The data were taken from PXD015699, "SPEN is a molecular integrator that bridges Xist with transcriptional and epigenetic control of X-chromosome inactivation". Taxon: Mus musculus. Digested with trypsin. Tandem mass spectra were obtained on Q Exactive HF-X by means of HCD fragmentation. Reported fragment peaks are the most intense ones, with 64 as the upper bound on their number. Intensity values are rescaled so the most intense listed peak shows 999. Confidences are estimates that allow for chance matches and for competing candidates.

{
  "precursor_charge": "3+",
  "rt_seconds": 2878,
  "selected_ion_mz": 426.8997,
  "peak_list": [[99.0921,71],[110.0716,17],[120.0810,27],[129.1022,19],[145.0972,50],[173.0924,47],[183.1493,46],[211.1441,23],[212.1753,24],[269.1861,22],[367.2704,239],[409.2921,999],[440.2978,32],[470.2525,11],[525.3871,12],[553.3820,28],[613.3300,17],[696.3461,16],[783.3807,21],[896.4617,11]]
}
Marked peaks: 110.0716 imm H | 129.1022 y1-H2O+ | 145.0972 a2+ | 173.0924 b2+ | 470.2525 y3+ | 696.3461 y5+ | 783.3807 y6+ | 896.4617 y7+
Proposed peptide: TALPLSPEHWK
Match confidence: very likely
Modified residues: none | Chemical formula: C60H91N15O16 | Error: +0.4 ppm | Taxon: Mus musculus | Neutral mass: 1277.677 Da | Residues whose order the peaks leave open: T1-A2, L3-P4, P7-E8, H9-K11